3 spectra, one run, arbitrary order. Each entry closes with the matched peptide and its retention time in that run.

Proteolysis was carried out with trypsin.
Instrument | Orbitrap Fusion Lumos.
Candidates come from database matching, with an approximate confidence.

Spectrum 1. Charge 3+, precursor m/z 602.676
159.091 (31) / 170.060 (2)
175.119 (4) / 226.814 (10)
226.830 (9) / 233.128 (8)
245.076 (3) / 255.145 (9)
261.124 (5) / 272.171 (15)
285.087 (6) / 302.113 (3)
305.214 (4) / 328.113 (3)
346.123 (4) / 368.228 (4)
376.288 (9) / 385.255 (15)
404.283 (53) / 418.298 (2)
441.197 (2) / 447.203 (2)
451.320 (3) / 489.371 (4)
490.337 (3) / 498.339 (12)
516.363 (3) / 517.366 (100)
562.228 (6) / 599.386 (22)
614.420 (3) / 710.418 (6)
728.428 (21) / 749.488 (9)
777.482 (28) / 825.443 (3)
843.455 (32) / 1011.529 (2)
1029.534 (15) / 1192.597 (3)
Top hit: [TMTpro]-VIPYWN[Deamidated]ETILPR
Conf.: 99%
Fragment annotation: 175.119 = y1, 272.171 = y2, 385.255 = y3, 498.339 = y4, 599.386 = y5, 728.428 = y6, 843.455 = y7, 1029.534 = y8, 1192.597 = y9, 404.283 = b1, 517.366 = b2, 614.420 = b3, 777.482 = b4, 255.145 = y2-NH3, 368.228 = y3-NH3, 710.418 = y6-H2O, 825.443 = y7-H2O, 1011.529 = y8-H2O, 376.288 = a1, 489.371 = a2, 749.488 = a4, 233.128 = int(PY-CO), 245.076 = int(N[Deamidated]E), 261.124 = int(PY), 302.113 = int(WN[Deamidated]), 328.113 = int(N[Deamidated]ET-H2O), 346.123 = int(N[Deamidated]ET), 447.203 = int(PYW), 562.228 = int(PYWN[Deamidated]), 159.091 = imm W, 305.214 = tag ion
Recorded at 87.2 min

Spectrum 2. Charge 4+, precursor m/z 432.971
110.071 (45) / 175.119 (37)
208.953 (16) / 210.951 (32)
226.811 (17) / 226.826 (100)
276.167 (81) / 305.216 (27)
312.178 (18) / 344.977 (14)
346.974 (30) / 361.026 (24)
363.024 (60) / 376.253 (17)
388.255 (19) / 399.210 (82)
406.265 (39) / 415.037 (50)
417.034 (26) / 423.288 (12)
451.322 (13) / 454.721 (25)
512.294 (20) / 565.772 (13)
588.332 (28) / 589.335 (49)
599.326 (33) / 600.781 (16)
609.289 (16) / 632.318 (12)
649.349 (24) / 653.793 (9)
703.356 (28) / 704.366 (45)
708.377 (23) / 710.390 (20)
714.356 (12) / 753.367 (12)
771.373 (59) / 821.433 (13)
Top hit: [TMTpro]-TQDATHGN[Deamidated]SLSHR
Conf.: 99%
Fragment annotation: 175.119 = y1, 312.178 = y2, 399.210 = y3, 512.294 = y4, 599.326 = y5, 714.356 = y6, 771.373 = y7, 454.721 = y8 2+, 406.265 = b1, 649.349 = b3, 821.433 = b5, 565.772 = b8 2+, 609.289 = b9 2+, 753.367 = y7-H2O, 653.793 = y12-NH3 2+, 632.318 = b3-NH3, 703.356 = b4-NH3, 600.781 = b9-NH3 2+, 110.071 = imm H, 305.216 = tag ion
Recorded at 24.1 min

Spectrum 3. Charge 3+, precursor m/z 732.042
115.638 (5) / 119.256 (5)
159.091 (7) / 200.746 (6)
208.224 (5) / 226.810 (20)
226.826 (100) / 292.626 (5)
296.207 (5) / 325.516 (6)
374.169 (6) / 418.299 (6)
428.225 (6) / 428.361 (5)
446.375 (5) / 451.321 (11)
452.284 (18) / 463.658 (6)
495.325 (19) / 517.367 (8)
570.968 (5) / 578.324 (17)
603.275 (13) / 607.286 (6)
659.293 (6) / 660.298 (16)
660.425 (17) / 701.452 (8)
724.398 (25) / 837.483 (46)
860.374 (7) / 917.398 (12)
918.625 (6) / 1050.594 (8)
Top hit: [TMTpro]-FC[Trioxidation]GAEGLNNVITLSTFR
Conf.: 90%
Fragment annotation: 724.398 = y6, 837.483 = y7, 1050.594 = y9, 452.284 = b1, 603.275 = b2, 660.298 = b3, 860.374 = b5, 917.398 = b6
Recorded at 91.0 min